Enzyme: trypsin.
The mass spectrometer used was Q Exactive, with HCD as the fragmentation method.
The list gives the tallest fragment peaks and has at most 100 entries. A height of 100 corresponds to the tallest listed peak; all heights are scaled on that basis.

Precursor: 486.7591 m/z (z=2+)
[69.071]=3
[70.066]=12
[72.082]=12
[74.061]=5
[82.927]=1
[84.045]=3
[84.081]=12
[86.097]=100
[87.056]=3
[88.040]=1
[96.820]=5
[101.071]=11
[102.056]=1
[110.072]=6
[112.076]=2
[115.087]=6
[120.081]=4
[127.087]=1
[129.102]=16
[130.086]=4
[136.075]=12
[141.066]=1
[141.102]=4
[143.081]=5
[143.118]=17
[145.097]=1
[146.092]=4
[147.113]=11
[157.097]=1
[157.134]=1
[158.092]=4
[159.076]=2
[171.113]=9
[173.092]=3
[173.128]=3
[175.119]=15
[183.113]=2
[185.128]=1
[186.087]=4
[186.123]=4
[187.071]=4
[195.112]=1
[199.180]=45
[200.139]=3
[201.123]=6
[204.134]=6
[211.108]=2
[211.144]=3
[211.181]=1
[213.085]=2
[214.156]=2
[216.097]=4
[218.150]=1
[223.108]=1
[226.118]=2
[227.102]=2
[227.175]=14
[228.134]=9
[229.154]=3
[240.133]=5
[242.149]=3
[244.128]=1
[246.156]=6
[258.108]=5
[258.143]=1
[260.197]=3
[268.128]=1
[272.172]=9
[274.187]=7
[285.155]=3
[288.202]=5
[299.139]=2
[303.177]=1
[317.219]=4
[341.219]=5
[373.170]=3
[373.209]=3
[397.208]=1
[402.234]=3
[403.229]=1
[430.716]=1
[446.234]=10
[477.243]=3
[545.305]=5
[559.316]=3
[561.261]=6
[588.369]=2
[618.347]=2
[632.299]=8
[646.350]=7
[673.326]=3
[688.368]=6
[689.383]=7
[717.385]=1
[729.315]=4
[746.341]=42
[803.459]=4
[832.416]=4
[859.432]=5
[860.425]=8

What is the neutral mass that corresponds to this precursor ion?
971.504 Da, the result of (m/z minus 1.00728) times 2.

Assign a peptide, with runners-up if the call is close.
IINADAEAR
Conf.: high, 99%
Other contenders: -

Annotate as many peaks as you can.
175.119  y1
246.156  y2
446.234  y4
561.261  y5
632.299  y6
746.341  y7
859.432  y8
227.175  b2
341.219  b3
158.092  y1-17
729.315  y7-17
199.180  a2
159.076  int(AD-28)
186.087  int(NA)
187.071  int(AD)
200.139  int(IN-28)
228.134  int(IN)
258.108  int(ADA)
84.045  immonium E-18
86.097  immonium L/I
87.056  immonium N
88.040  immonium D
102.056  immonium E

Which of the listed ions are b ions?
b2 and b3.

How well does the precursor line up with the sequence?
Computed m/z 486.7591, giving 0.0 ppm error.

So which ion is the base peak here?
m/z 86.097 is identified as immonium L/I, representing the immonium ion of leucine or isoleucine.